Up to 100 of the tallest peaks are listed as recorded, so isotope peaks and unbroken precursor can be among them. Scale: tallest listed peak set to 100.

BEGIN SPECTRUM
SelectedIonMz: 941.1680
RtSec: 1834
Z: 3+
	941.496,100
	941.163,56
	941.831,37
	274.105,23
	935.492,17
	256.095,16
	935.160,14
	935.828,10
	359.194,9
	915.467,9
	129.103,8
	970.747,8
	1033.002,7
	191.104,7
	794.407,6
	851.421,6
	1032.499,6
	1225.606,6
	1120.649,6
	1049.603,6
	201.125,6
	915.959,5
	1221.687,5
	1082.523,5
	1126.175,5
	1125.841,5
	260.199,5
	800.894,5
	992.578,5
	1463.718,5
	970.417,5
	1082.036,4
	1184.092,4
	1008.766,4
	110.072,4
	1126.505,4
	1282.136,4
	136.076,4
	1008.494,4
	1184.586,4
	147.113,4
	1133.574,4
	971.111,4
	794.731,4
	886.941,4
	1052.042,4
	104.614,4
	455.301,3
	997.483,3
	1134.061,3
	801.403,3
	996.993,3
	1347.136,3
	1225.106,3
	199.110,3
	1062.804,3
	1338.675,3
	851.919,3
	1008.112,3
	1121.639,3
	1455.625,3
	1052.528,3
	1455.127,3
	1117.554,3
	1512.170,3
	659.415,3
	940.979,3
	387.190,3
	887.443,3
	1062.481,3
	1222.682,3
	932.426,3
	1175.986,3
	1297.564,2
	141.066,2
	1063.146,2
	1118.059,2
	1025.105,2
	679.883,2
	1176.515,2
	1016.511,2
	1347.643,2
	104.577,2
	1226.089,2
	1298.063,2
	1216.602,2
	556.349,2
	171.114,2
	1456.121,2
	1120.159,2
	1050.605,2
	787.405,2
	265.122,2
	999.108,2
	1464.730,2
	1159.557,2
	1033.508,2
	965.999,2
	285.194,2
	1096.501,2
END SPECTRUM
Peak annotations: y1 +K (147.113) | y2 +L (260.199) | y6 (659.415) | y9 +YAV (992.578) | y10 +G (1049.603) | y11 +A (1120.649) | y12 +T (1221.687) | y13++ +H (679.883) | y18++ (915.467) | y19++ +T (965.999) | y20++ +T (1016.511) | y21++ +A (1052.042) | y22++ +Y (1133.574) | y23++ +T (1184.092) | b3 +KGV (285.194) | b5 +GL (455.301) | b6 +T (556.349) | b15 (1463.718) | b16++ +H (800.894) | b17++ +T (851.421) | b18++ +A (886.941) | b20++ +GY (996.993) | b21++ +A (1032.499) | b22++ +V (1082.036) | b23++ +A (1117.554) | b25++ +TN (1225.106) | y1-H2O (129.103) | y27-NH3++ (1338.675) | b24-NH3++ (1159.557) | precursor-H2O+++ (935.160) | precursor+++ (941.163) | int(GL) (171.114) | int(TP) (199.110) | int(TY) (265.122) | imm. H (110.072) | imm. Y (136.076) | b16++ iso1 (801.403) | b17++ iso1 (851.919) | b18++ iso1 (887.443) | precursor-H2O+++ iso1 (935.492) | precursor-H2O+++ iso2 (935.828) | precursor+++ iso1 (941.496) | precursor+++ iso2 (941.831) | b21++ iso1 (1033.002) | b21++ iso2 (1033.508) | y10 iso1 (1050.605) | b23++ iso1 (1118.059) | y23++ iso1 (1184.586) | y12 iso1 (1222.682) | b25++ iso1 (1225.606) | b15 iso1 (1464.730)
Proposed peptide: KGVGLTYATTPMGADHTAGYAVATNILK
Conf.: very strong
Close rivals: none
PTMs: none; Chemical formula: C125H201N33O39S; Precursor error: +12.1 ppm; Bonds covered: 19 of 27; Neutral mass: 2820.482 Da; Peptide ends: one end was not made by the enzyme

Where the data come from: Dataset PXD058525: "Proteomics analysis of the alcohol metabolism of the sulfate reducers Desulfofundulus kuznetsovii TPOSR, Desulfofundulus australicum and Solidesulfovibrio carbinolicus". Recorded for this sample: material: cells; genotype: wild type; treatment: electron donor: methanol; dose: 20 mM; medium: sulfate basal medium with cobalt and vitamin B12; time: mid-exponential phase. Peptides were generated by digestion with trypsin. The measurements used Orbitrap Exploris 480 as the mass spectrometer and HCD for fragmentation.